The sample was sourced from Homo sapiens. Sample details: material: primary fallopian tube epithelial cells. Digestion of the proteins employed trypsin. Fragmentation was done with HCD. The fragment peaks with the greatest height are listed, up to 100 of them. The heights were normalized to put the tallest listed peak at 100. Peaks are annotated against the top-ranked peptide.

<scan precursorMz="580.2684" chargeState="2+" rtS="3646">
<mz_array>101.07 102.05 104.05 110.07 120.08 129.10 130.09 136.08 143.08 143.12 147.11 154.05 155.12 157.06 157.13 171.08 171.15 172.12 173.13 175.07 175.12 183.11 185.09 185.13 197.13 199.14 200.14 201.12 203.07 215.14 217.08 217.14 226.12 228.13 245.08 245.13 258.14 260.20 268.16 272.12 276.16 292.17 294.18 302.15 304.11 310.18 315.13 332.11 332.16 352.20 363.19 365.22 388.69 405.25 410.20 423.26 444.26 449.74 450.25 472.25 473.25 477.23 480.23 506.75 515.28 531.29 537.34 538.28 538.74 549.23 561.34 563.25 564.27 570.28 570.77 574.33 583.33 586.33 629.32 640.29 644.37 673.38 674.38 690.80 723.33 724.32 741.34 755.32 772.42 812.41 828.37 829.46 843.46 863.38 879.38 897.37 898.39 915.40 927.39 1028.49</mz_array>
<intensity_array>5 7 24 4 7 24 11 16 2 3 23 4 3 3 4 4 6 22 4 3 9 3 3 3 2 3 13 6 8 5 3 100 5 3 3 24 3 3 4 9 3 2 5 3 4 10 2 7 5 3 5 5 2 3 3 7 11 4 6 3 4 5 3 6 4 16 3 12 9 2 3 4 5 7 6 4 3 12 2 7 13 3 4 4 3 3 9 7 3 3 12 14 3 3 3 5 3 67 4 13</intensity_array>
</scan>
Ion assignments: y1 +K at 147.11, y3 +SE at 363.19, y4 +N at 477.23, y5 +Y at 640.29, y6 +T at 741.34, y7 +S at 828.37, y8 +S at 915.40, y9 +L at 1028.49, b2 +ML at 245.13, b3 +S at 332.16, y1-H2O at 129.10, y1-NH3 at 130.09, y2-H2O at 258.14, y6-H2O at 723.33, y6-NH3 at 724.32, a2 at 217.14, int SS-H2O at 157.06, int LS-CO at 173.13, int SS at 175.07, int LS-H2O at 183.11, int LS at 201.12, int SE at 217.08, imm E at 102.05, imm M at 104.05, imm Y at 136.08
Proposed peptide: MLSSTYNSEK (99%)
Molecular formula: C48H78N12O19S
Theoretical neutral mass: 1158.5227 Da
Cleavages seen: 8 of 9
Organism: Homo sapiens
Measured neutral mass: 1158.522 Da